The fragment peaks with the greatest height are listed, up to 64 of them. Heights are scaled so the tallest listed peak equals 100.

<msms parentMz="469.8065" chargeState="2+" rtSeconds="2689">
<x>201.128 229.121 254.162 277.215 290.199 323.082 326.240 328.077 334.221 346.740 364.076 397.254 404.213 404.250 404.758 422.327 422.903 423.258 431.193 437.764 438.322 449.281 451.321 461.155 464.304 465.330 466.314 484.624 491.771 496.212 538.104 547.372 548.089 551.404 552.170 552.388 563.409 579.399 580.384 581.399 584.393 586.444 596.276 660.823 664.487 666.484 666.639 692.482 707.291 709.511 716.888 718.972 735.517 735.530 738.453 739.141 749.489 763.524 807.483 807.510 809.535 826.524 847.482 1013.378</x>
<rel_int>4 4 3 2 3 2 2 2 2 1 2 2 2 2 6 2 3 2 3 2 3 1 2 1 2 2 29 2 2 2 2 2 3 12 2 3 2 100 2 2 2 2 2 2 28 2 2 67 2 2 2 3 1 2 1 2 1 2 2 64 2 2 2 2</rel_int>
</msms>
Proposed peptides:
#1 PRVLLLDL | 95%
Modifications: none; Error: +2.5 ppm; Cleavages seen: 5 of 7; Source protein: Dihydrolipoyllysine-residue succinyltransferase component of 2-oxoglutarate dehydrogenase complex, mitochondrial (Dlst, Q9D2G2); Species: Mus musculus; Measured neutral mass: 937.598 Da; Order not fixed by the main ion series: P1-R2, V3-L4
Ion assignments:
ion	m/z
y2-H2O	229.121
b2	254.162
b5^2	290.199
b6^2	346.740
a4	438.322
b4-NH3	449.281
b4	466.314
a5	551.404
b5	579.399
a6	664.487
b6	692.482
b7	807.510

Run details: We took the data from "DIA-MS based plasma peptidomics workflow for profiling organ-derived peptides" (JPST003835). The sample comes from Mus musculus. Recorded for this sample: material: liver; extract: endogenous peptide extract. The peptides were analyzed without enzymatic digestion. The data come from timsTOF HT.